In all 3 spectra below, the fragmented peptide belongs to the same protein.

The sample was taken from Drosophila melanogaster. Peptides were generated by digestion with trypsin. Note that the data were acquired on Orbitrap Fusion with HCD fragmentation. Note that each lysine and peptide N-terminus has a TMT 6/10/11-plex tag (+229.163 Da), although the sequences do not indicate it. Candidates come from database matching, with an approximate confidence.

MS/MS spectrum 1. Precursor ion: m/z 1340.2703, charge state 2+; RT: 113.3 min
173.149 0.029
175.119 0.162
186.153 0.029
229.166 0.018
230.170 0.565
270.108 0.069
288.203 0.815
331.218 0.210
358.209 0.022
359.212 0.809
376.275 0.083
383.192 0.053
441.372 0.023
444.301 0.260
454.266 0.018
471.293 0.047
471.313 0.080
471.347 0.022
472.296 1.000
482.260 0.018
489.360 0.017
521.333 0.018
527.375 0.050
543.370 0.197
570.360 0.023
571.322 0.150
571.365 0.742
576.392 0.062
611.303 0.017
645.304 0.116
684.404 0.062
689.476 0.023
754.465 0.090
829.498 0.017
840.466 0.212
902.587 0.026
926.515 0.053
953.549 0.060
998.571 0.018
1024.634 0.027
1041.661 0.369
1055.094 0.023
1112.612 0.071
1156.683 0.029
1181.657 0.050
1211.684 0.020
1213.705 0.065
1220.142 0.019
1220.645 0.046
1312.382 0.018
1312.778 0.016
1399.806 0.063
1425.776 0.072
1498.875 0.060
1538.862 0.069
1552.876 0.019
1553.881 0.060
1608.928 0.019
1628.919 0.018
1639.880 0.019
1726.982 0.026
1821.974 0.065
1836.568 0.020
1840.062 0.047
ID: EIVPGDLVEVSVGDKIPADIR (prob. 99%)
Peak annotations: 175.119 [y1+] | 230.170 [intact tag] | 270.108 [internal-PGD] | 288.203 [y2+] | 331.218 [a1+] | 359.212 [b1+] | 383.192 [internal-PGDL] | 444.301 [a2+] | 471.347 [internal-KI] | 472.296 [b2+] | 482.260 [internal-PGDLV] | 543.370 [a3+] | 571.322 [y5+] | 571.365 [b3+] | 611.303 [internal-PGDLVE] | 684.404 [y6+] | 840.466 [b6+] | 953.549 [b7+] | 998.571 [b15++] | 1024.634 [y7-NH3+] | 1041.661 [y7+] | 1156.683 [y8+] | 1181.657 [b9+] | 1213.705 [y9+] | 1312.778 [y10+] | 1399.806 [y11+] | 1498.875 [y12+] | 1726.982 [y14+] | 1840.062 [y15+]

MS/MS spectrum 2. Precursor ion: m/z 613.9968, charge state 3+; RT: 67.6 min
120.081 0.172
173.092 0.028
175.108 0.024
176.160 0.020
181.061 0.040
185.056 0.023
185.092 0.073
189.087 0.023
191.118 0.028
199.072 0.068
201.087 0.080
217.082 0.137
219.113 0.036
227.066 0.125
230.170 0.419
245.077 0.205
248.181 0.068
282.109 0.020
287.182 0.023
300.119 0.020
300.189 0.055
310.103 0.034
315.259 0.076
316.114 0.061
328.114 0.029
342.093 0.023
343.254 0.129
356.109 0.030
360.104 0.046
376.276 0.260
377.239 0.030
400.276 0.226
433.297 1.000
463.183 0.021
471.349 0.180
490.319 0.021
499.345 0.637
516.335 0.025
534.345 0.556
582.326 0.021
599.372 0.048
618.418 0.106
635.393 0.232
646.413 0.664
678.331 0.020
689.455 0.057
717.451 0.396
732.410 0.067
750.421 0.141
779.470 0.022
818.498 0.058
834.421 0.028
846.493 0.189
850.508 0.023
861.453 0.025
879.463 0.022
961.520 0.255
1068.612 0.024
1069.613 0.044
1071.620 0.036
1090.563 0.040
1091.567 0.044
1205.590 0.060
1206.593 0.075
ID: IGVFAEDEDTTGK (prob. 99%)
Peak annotations: 120.081 [Imm-F] | 173.092 [internal-AE-CO] | 189.087 [internal-DT-CO] | 191.118 [internal-FA-CO] | 199.072 [internal-DT-H2O] | 201.087 [internal-AE] | 217.082 [internal-DT] | 219.113 [internal-FA] | 227.066 [internal-ED-H2O] | 230.170 [intact tag] | 245.077 [internal-ED] | 315.259 [a1+] | 316.114 [internal-AED] | 342.093 [internal-DED-H2O] | 343.254 [b1+] | 360.104 [internal-DED] | 376.276 [y1+] | 400.276 [b2+] | 433.297 [y2+] | 463.183 [internal-FAED] | 471.349 [a3+] | 499.345 [b3+] | 516.335 [y3-H2O+] | 534.345 [y3+] | 618.418 [a4+] | 635.393 [y4+] | 646.413 [b4+] | 689.455 [a5+] | 717.451 [b5+] | 732.410 [y5-H2O+] | 750.421 [y5+] | 818.498 [a6+] | 846.493 [b6+] | 861.453 [y6-H2O+] | 879.463 [y6+] | 961.520 [b7+] | 1090.563 [b8+] | 1091.567 [b8+ isotope] | 1205.590 [b9+] | 1206.593 [b9+ isotope]

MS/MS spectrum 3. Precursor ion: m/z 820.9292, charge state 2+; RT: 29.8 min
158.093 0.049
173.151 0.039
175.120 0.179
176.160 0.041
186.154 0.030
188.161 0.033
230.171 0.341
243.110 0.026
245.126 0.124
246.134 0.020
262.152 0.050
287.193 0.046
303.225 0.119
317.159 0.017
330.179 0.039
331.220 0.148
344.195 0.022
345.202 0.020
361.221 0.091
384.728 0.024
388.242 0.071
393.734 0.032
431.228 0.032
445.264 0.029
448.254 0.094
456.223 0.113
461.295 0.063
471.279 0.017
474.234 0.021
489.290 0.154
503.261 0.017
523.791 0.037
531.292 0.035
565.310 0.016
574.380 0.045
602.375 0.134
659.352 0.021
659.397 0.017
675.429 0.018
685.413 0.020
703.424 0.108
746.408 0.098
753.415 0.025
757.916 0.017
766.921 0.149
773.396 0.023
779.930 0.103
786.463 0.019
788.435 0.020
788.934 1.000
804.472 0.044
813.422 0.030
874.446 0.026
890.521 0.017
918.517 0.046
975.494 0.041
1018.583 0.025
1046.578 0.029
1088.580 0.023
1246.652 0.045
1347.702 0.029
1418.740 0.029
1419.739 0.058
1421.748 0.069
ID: TGTLTTNQM[+15.9949]SVSR (prob. 99%)
Peak annotations: 158.093 [y1-NH3+] | 175.120 [y1+] | 230.171 [intact tag] | 245.126 [y2-NH3+] | 262.152 [y2+] | 303.225 [a1+] | 331.220 [b1+] | 344.195 [y3-NH3+] | 361.221 [y3+] | 388.242 [b2+] | 431.228 [y4-NH3+] | 448.254 [y4+] | 461.295 [a3+] | 471.279 [b3-H2O+] | 489.290 [b3+] | 531.292 [y5-CH4SO+] | 574.380 [a4+] | 602.375 [b4+] | 659.352 [y6-CH4SO+] | 675.429 [a5+] | 685.413 [b5-H2O+] | 703.424 [b5+] | 773.396 [y7-CH4SO+] | 786.463 [b6-H2O+] | 788.934 [precursor-CH4SO++] | 804.472 [b6+] | 874.446 [y8-CH4SO+] | 890.521 [a7+] | 918.517 [b7+] | 975.494 [y9-CH4SO+] | 1018.583 [a8+] | 1046.578 [b8+] | 1088.580 [y10-CH4SO+] | 1246.652 [y12-CH4SO+]

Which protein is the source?
Calcium-transporting ATPase sarcoplasmic/endoplasmic reticulum type (SERCA, P22700).

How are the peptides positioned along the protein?
EIVPGDLVEVSVGDKIPADIR (144-164), TGTLTTNQMSVSR (353-365), IGVFAEDEDTTGK (639-651).

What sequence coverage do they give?
They cover 5% of the protein, 47 of its 1020 residues.